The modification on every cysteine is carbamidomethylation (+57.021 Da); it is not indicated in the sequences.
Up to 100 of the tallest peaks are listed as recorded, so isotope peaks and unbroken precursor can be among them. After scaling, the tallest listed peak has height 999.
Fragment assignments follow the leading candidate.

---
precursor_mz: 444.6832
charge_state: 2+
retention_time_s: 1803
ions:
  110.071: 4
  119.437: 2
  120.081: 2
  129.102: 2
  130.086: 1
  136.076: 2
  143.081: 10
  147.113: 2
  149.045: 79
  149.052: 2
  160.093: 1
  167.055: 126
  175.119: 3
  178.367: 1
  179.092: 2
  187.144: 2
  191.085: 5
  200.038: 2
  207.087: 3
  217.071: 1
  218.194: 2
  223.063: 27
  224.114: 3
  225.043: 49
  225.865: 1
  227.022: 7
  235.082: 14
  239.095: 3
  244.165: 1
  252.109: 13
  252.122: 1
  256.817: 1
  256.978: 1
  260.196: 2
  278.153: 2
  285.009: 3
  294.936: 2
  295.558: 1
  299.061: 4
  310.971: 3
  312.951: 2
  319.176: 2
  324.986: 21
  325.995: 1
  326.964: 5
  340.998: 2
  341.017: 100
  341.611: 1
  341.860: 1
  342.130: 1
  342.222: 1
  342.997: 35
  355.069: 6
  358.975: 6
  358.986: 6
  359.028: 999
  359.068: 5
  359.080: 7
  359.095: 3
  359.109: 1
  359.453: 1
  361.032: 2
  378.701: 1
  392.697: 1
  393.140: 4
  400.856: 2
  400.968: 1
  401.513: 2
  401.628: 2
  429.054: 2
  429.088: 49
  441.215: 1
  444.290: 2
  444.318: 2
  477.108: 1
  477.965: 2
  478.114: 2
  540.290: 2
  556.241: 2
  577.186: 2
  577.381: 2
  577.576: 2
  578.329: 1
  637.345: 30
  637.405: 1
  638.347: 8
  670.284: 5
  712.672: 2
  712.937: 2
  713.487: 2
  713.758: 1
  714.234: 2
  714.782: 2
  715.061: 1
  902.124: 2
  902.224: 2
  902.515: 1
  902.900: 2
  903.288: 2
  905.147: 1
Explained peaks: 129.102 is y1-H2O; 130.086 is y1-NH3; 136.076 is imm. Y; 147.113 is y1; 191.085 is a2; 278.153 is y2; 441.215 is y3; 556.241 is y4; 670.284 is y5
Likeliest peptide: SMNDYMK
Estimated probability: 60%
Runners-up: anything else (40%)
Precursor neutral mass: 887.352 Da

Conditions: The sample derives from Phaffia rhodozyma. Recorded for this sample: strain: CBS 6938; material: cells; time: 12 h culture; extract: K-ε-GG ubiquitin remnant peptide enrichment. The protease used was trypsin. Data were collected with HCD fragmentation on Q Exactive HF-X.